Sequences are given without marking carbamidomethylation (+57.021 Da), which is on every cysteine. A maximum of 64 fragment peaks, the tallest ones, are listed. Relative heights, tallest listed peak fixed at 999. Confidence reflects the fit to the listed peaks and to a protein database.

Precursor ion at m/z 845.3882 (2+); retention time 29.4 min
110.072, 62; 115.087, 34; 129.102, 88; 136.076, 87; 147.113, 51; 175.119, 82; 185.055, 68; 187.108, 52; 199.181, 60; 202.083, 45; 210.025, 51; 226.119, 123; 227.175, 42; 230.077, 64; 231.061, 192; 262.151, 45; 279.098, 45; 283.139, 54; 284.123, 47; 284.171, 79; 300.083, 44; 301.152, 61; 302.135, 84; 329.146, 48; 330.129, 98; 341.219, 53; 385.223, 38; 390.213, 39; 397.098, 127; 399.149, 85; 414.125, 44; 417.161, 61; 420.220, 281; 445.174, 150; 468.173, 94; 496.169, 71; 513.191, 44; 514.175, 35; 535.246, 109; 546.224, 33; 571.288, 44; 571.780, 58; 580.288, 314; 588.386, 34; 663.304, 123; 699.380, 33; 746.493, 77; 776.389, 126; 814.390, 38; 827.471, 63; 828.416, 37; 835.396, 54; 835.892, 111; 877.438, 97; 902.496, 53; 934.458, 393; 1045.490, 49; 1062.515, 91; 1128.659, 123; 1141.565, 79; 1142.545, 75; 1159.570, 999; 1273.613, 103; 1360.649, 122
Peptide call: N(deam)DVSNPQGTLQDGTSR
Probability correct: 99%
Mods: deamidation on N1
Elemental formula: C66H108N22O30
Precursor error: +1.0 ppm
Protein match: Alcohol dehydrogenase 1A (ADH1A, P07327)
Location: 115-130
Neutral mass: 1688.762 Da
Interpreted peaks:
175.119,y1
262.151,y2
420.220,y4
535.246,y5
663.304,y6
776.389,y7
877.438,y8
934.458,y9
1062.515,y10
1159.570,y11
580.288,y11++
1273.613,y12
1360.649,y13
231.061,b2
330.129,b3
417.161,b4
1045.490,y10-NH3
1141.565,y11-H2O
1142.545,y11-NH3
571.288,y11-H2O++
571.780,y11-NH3++
399.149,b4-H2O
513.191,b5-H2O
514.175,b5-NH3
302.135,a3
187.108,internal VS
202.083,internal SN
226.119,internal PQ
283.139,internal PQG
301.152,internal VSN

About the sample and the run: Species: Homo sapiens. Conditions of this sample: material: liver tissue; method: LC-MS/MS, Q Exactive HF. Peptides were produced with trypsin as the protease. Precursor fragmentation: HCD.